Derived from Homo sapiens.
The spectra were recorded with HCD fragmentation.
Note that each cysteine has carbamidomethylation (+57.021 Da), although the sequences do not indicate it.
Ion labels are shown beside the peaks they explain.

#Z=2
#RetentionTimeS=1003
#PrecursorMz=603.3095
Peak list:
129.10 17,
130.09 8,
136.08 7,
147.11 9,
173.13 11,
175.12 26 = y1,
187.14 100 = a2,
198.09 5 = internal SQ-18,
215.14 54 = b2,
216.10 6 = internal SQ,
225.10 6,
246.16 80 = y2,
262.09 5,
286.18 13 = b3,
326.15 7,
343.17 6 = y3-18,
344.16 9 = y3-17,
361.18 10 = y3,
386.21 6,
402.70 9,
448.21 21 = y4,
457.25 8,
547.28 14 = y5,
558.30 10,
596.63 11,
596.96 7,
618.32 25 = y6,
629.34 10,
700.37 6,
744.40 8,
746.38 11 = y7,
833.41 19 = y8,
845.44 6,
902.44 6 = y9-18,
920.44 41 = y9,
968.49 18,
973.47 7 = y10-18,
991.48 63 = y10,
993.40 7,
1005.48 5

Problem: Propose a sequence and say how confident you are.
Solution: TLASSQAVSN[Deamidated]AR - 99%

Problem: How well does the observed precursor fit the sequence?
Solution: Error in ppm: -0.3 (calculated m/z 603.3097).

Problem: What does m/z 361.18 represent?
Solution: The annotation at m/z 361.18 is y3, which stands for the last 3 residues (NAR), charge 1+.

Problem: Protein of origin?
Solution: Glyoxalase domain-containing protein 4 (GLOD4, Q9HC38), residues 105 to 116.